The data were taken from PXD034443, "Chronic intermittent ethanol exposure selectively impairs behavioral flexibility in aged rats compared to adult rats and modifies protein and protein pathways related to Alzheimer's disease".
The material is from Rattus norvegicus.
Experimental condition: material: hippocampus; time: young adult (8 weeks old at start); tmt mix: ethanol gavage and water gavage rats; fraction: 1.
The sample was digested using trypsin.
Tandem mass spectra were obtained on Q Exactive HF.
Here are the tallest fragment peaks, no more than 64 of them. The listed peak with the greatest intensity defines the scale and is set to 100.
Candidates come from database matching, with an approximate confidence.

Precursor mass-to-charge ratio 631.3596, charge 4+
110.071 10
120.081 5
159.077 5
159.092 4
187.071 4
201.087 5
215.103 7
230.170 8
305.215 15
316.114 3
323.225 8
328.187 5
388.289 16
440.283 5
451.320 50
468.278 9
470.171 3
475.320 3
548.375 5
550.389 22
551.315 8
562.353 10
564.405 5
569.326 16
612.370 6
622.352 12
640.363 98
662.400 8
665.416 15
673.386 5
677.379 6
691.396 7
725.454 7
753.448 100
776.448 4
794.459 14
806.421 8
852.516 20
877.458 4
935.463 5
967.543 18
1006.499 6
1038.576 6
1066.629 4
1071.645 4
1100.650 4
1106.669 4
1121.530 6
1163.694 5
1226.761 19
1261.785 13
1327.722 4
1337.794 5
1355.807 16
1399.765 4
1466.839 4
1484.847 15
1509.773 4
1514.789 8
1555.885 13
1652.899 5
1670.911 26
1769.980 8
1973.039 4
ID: (+304.21)-YTALVDAEEK(+304.21)EDVK(+304.21)
Conf.: firm, 99%
PTMs: a TMTpro tag on the N-terminus, a TMTpro tag on K10 and a TMTpro tag on K14
Chemical formula: C94[13C]21H187N19[15N]6O36
Intensity explained: 80%
Bond coverage: 13 of 13
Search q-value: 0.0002
Species: Rattus norvegicus
Precursor neutral mass: 2521.409 Da
Residues whose order the peaks leave open: none
Ion assignments:
* 159.077 = int(DA-CO)
* 187.071 = int(DA)
* 201.087 = int(AE)
* 215.103 = int(VD)
* 305.215 = tag ion
* 316.114 = int(DAE)
* 328.187 = int(LVD)
* 440.283 = a(1)
* 451.320 = y(1)
* 468.278 = b(1)
* 550.389 = y(2)
* 551.315 = b(2)-H2O
* 562.353 = int(EK(+304.21))
* 569.326 = b(2)
* 612.370 = a(3)
* 622.352 = b(3)-H2O
* 640.363 = b(3)
* 665.416 = y(3)
* 673.386 = int(EEK(+304.21)-H2O)
* 677.379 = int(K(+304.21)ED)
* 691.396 = int(EEK(+304.21))
* 725.454 = a(4)
* 753.448 = b(4)
* 776.448 = y(4)-H2O
* 794.459 = y(4)
* 806.421 = int(EK(+304.21)ED)
* 852.516 = b(5)
* 967.543 = b(6)
* 1038.576 = b(7)
* 1226.761 = y(5)
* 1337.794 = y(6)-H2O
* 1355.807 = y(6)
* 1466.839 = y(7)-H2O
* 1484.847 = y(7)
* 1555.885 = y(8)
* 1652.899 = y(9)-H2O
* 1670.911 = y(9)
* 1769.980 = y(10)
* 1973.039 = b(12)